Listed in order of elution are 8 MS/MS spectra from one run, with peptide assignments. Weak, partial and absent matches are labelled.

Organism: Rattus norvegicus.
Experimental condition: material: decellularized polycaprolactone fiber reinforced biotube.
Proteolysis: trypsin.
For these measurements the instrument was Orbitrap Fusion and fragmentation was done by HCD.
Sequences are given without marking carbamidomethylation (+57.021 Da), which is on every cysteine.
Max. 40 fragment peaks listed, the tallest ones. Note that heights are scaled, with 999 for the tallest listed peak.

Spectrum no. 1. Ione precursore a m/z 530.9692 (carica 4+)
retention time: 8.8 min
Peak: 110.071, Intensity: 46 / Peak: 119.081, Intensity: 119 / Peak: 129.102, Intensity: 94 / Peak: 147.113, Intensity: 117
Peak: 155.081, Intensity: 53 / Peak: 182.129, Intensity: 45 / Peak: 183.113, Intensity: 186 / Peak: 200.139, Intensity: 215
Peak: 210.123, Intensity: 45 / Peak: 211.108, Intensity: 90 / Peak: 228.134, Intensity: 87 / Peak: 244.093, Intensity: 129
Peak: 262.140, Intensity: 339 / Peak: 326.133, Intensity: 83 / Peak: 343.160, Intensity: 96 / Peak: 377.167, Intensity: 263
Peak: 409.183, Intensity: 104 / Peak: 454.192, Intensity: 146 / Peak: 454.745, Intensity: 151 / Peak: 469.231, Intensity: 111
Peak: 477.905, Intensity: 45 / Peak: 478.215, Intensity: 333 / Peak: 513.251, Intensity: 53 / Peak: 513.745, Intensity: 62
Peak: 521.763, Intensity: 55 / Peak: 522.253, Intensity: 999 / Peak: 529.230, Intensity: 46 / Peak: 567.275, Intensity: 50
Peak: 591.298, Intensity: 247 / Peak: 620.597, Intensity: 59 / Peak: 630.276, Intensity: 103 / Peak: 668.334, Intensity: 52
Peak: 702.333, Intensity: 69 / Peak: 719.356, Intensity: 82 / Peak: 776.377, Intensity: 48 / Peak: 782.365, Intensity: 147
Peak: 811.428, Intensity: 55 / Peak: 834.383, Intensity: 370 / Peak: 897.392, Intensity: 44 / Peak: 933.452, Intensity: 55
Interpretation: TCSCDSTHTVGDGITCHGR (low, 60%)
Annotated peaks: 478.215 (y9-NH3++), 782.365 (y7-H2O), 630.276 (y5), 620.597 (y17+++), 110.071 (imm. H), 529.230 (y4), 897.392 (y8-H2O)

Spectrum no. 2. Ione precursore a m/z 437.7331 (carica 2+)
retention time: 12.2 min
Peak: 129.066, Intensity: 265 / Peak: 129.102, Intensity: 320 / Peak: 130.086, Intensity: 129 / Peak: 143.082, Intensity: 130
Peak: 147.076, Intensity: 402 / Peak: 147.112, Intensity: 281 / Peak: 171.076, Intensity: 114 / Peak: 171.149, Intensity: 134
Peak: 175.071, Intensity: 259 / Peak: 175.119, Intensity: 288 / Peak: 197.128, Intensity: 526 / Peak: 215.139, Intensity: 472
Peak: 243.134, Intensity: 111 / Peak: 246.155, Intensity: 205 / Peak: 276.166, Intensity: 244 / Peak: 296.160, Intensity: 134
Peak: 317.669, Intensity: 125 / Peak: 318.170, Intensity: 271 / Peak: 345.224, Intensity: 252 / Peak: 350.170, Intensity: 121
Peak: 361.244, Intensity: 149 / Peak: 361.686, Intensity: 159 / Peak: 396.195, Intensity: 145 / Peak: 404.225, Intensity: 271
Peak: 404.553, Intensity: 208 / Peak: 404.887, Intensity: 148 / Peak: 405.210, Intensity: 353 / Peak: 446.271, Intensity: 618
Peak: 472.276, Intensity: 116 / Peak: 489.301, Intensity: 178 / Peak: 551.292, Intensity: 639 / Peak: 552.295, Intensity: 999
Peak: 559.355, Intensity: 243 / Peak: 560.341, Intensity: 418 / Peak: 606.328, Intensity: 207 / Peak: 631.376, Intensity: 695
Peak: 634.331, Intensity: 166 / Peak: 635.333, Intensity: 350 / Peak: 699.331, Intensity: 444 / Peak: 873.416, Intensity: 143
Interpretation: EGELTVAR (high, 90%)
Source protein: Lamin B2 (Lmnb2, D3ZLC1); Protein positions: 135-142; Protein's organism: Rattus norvegicus
Annotated peaks: 446.271 (y4), 175.119 (y1), 345.224 (y3), 559.355 (y5), 246.155 (y2)

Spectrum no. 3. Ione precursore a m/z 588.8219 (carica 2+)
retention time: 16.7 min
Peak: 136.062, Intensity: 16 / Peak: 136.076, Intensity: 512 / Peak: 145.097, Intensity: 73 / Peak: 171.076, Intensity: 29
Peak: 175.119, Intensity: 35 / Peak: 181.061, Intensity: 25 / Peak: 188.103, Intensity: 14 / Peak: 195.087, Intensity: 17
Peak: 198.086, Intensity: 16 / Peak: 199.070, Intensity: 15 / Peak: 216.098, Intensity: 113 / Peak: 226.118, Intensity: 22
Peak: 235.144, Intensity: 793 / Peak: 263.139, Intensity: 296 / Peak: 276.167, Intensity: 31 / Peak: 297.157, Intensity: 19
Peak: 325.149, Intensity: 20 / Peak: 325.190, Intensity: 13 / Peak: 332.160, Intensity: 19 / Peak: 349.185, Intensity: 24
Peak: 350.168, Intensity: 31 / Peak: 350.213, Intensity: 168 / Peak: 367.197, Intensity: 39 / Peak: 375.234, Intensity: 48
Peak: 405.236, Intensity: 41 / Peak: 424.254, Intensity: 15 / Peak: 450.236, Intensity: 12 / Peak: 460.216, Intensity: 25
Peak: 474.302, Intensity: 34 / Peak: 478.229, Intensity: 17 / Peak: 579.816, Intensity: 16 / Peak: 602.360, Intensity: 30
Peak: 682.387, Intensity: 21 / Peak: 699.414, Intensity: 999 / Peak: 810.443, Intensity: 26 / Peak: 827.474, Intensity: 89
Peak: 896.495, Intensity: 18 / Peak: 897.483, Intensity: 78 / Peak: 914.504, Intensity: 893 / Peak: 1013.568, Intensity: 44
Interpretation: YVSQPQVVTR (very high, 99%)
Source protein: Synaptogyrin-2 (Syngr2, O54980); Protein positions: 20-29; Protein's organism: Rattus norvegicus
Annotated peaks: 699.414 (y6), 914.504 (y8), 235.144 (a2), 136.076 (imm. Y), 263.139 (b2), 350.213 (y6++), 216.098 (SQ internal), 827.474 (y7), 897.483 (y8-NH3), 375.234 (y3), 1013.568 (y9), 405.236 (y7-H2O++), 175.119 (y1), 474.302 (y4), 276.167 (y2), 350.168 (b3), 602.360 (y5), 810.443 (y7-NH3), 460.216 (b4-H2O), 226.118 (QP internal), 682.387 (y6-NH3), 332.160 (b3-H2O), 896.495 (y8-H2O), 478.229 (b4), 198.086 (SQ-H2O internal), 579.816 (prec-H2O++), 424.254 (PQVV internal), 188.103 (SQ-CO internal), 450.236 (a4)

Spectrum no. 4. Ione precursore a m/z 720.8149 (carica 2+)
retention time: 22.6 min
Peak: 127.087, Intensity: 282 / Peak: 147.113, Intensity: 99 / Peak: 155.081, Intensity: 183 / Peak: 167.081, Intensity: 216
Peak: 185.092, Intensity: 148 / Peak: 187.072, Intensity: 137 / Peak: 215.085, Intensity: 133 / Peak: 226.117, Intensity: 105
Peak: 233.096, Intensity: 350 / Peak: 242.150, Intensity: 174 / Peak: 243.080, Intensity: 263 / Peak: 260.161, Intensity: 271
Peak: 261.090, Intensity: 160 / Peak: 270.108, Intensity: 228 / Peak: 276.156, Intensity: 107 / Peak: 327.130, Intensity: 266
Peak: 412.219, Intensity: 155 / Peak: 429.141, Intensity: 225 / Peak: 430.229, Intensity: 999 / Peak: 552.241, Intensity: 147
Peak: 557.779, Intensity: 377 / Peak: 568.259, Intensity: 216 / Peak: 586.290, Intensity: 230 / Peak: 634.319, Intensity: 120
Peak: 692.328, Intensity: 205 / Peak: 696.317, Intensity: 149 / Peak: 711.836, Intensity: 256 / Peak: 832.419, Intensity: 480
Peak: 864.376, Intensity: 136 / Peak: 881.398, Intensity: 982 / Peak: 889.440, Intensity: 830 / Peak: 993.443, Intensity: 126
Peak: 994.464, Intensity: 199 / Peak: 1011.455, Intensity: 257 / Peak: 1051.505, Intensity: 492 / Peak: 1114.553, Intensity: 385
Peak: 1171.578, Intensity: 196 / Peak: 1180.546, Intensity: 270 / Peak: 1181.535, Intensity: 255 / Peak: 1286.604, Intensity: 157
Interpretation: EMEGLGQQYEEK (high, 90%)
Source protein: Myosin-11 (Fragments) (Myh11, Q63862); Protein positions: 755-766; Protein's organism: Rattus norvegicus
Annotated peaks: 881.398 (y7), 1051.505 (y9), 233.096 (a2), 1180.546 (y10), 243.080 (b2-H2O), 429.141 (b4-H2O), 568.259 (y4), 261.090 (b2), 696.317 (y5), 864.376 (y7-NH3), 276.156 (y2), 147.113 (y1)

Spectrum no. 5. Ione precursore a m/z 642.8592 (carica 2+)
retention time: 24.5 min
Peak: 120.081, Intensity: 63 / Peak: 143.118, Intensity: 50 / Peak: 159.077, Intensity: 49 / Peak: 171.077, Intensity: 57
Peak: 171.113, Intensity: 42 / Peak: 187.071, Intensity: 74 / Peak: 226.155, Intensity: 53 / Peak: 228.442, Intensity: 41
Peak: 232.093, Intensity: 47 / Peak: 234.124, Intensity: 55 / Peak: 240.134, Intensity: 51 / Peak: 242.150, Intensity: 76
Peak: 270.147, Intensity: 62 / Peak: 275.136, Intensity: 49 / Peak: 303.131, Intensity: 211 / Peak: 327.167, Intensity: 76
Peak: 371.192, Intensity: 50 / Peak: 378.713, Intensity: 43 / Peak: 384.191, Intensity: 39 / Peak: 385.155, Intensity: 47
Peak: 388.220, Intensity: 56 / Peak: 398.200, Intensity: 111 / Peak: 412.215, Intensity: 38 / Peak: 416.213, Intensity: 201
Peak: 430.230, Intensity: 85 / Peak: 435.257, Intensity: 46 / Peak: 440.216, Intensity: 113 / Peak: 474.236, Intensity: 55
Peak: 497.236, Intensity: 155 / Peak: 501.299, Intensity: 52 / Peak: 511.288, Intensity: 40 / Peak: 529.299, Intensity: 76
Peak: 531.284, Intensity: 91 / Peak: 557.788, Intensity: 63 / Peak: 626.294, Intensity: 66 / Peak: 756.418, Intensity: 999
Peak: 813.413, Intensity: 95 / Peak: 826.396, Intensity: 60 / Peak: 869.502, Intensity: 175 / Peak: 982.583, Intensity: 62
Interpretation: SSGALLPKPQMR (high, 90%)
Annotated peaks: 756.418 (y6), 303.131 (b4), 416.213 (b5), 869.502 (y7), 398.200 (b5-H2O), 242.150 (GAL internal), 529.299 (b6), 982.583 (y8), 388.220 (a5), 226.155 (PK internal), 501.299 (a6), 275.136 (a4), 232.093 (b3), 435.257 (y7++), 378.713 (y6++), 511.288 (b6-H2O)

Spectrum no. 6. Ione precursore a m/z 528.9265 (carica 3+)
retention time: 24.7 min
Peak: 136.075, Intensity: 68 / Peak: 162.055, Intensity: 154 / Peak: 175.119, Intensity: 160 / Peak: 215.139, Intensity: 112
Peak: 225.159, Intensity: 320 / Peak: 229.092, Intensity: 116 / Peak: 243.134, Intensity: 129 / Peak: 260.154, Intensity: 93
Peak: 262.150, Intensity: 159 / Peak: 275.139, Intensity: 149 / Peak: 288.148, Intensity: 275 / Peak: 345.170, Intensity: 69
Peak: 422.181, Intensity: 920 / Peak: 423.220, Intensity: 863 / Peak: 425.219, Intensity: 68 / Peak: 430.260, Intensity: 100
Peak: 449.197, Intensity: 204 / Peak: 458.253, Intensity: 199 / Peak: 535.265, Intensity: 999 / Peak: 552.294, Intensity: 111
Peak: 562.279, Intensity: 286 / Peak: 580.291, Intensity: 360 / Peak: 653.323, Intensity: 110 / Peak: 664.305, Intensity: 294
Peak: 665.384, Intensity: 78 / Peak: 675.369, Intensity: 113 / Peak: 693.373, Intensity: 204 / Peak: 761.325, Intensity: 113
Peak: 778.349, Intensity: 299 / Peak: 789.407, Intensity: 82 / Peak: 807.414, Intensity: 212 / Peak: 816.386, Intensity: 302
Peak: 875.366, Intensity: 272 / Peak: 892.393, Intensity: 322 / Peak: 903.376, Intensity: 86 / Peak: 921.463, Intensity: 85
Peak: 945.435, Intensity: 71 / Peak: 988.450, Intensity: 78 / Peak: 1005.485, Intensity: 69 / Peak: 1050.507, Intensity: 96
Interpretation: RM[Oxidation]YIINNEICSR (very high, 99%)
Source protein: Microfibril associated protein 5 (Mfap5, A0A0G2K9S8); Protein positions: 178-189; Protein's organism: Rattus norvegicus
Annotated peaks: 535.265 (y4), 422.181 (y3), 580.291 (b4), 892.393 (y7), 778.349 (y6), 664.305 (y5), 562.279 (b4-H2O), 875.366 (y7-NH3), 807.414 (b6), 693.373 (b5), 449.197 (b3-H2O), 175.119 (y1), 262.150 (y2), 243.134 (EI internal), 229.092 (NN internal), 675.369 (b5-H2O), 761.325 (y6-NH3), 215.139 (EI-CO internal), 552.294 (a4), 1050.507 (b8), 921.463 (b7), 789.407 (b6-H2O), 988.450 (y8-NH3), 665.384 (a5), 1005.485 (y8), 136.075 (imm. Y)

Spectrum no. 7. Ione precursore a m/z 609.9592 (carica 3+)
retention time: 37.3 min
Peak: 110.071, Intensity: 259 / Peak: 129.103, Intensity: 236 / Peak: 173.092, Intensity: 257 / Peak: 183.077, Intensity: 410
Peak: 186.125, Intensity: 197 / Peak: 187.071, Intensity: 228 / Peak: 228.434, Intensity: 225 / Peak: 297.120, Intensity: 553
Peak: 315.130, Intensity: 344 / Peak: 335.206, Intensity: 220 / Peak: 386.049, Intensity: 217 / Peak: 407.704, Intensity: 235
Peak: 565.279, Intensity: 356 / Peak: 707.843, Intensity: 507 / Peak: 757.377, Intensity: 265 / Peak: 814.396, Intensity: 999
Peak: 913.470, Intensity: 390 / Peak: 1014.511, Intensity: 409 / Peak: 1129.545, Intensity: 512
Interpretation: EANVDAVDTVGCTALHR (high, 90%)
Annotated peaks: 814.396 (y7), 297.120 (b3-H2O), 1129.545 (y10), 707.843 (y13++), 183.077 (b2-H2O), 1014.511 (y9), 913.470 (y8), 565.279 (y10++), 315.130 (b3), 757.377 (y6), 110.071 (imm. H), 173.092 (a2), 407.704 (y7++), 187.071 (DA internal)

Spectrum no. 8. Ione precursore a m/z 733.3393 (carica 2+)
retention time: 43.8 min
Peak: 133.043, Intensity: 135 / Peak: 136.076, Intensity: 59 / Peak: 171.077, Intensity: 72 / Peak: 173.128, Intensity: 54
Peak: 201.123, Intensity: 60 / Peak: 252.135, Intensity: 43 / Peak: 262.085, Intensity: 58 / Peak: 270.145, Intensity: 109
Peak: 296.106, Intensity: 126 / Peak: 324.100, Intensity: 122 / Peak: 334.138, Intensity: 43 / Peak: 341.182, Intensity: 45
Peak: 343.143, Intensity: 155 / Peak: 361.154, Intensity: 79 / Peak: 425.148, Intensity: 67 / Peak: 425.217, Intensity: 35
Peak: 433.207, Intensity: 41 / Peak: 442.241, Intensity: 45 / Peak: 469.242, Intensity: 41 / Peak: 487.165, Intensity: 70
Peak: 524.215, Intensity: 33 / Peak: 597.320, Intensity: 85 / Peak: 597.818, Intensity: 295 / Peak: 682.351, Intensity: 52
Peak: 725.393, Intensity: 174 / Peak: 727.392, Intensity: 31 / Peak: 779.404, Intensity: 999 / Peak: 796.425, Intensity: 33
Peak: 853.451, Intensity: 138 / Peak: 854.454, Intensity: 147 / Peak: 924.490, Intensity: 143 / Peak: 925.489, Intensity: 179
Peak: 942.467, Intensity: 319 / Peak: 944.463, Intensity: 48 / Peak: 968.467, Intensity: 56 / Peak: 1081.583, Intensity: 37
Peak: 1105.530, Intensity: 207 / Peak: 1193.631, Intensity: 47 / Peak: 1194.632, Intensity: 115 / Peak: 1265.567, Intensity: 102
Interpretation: VTCYYPSGLSYR (very high, 99%)
Annotated peaks: 779.404 (y7), 942.467 (y8), 1105.530 (y9), 343.143 (b3-H2O), 133.043 (imm. C(cam)), 296.106 (CY-CO internal), 324.100 (CY internal), 1265.567 (y10), 361.154 (b3), 487.165 (CYY internal), 425.148 (TCY internal), 201.123 (b2), 136.076 (imm. Y), 262.085 (TC internal), 173.128 (a2), 682.351 (y6), 425.217 (y3), 524.215 (b4)